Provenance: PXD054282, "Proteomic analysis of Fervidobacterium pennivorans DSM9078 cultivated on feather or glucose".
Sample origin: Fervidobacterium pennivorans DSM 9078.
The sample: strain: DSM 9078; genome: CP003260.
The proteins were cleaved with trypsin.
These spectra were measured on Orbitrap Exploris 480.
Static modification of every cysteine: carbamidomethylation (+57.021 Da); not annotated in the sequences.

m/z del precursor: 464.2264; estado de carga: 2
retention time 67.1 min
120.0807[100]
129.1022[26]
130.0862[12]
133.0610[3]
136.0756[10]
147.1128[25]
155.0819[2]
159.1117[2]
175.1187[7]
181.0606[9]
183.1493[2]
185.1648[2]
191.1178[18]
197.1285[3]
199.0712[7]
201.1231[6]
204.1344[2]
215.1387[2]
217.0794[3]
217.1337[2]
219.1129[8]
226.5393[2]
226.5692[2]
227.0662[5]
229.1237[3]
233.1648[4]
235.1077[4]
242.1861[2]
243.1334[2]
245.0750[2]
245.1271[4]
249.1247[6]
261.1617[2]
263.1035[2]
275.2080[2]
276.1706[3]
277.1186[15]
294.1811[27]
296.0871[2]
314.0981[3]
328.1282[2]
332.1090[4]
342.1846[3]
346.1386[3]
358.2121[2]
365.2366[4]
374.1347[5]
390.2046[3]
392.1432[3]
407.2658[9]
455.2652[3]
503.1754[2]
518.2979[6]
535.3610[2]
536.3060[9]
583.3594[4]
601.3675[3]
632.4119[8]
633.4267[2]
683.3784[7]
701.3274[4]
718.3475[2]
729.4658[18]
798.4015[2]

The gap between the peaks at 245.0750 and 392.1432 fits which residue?
The interval measures 147.0682 and matches phenylalanine (F), residue mass 147.0684.

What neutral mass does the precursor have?
A neutral mass of 926.438 Da follows from (m/z − 1.00728) × 2.

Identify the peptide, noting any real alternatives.
EDFEIFK
Confidence: very strong, 99%

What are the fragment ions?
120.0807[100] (immonium F)
129.1022[26] (y1-H2O+)
130.0862[12] (y1-NH3+)
133.0610[3] (none)
136.0756[10] (none)
147.1128[25] (y1+)
155.0819[2] (none)
159.1117[2] (none)
175.1187[7] (none)
181.0606[9] (none)
183.1493[2] (none)
185.1648[2] (none)
191.1178[18] (none)
197.1285[3] (none)
199.0712[7] (none)
201.1231[6] (none)
204.1344[2] (none)
215.1387[2] (int(EI-CO))
217.0794[3] (a2+)
217.1337[2] (none)
219.1129[8] (none)
226.5393[2] (none)
226.5692[2] (none)
227.0662[5] (b2-H2O+)
229.1237[3] (none)
233.1648[4] (int(IF-CO))
235.1077[4] (int(DF-CO))
242.1861[2] (none)
243.1334[2] (int(EI))
245.0750[2] (b2+)
245.1271[4] (none)
249.1247[6] (int(FE-CO))
261.1617[2] (int(IF))
263.1035[2] (int(DF))
275.2080[2] (none)
276.1706[3] (y2-H2O+)
277.1186[15] (int(FE))
294.1811[27] (y2+)
296.0871[2] (none)
314.0981[3] (none)
328.1282[2] (none)
332.1090[4] (none)
342.1846[3] (none)
346.1386[3] (none)
358.2121[2] (none)
365.2366[4] (none)
374.1347[5] (b3-H2O+)
390.2046[3] (int(FEI))
392.1432[3] (b3+)
407.2658[9] (y3+)
455.2652[3] (none)
503.1754[2] (b4-H2O+)
518.2979[6] (y4-H2O+)
535.3610[2] (none)
536.3060[9] (y4+)
583.3594[4] (none)
601.3675[3] (none)
632.4119[8] (none)
633.4267[2] (none)
683.3784[7] (y5+)
701.3274[4] (none)
718.3475[2] (none)
729.4658[18] (none)
798.4015[2] (y6+)

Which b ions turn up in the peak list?
b2 and b3.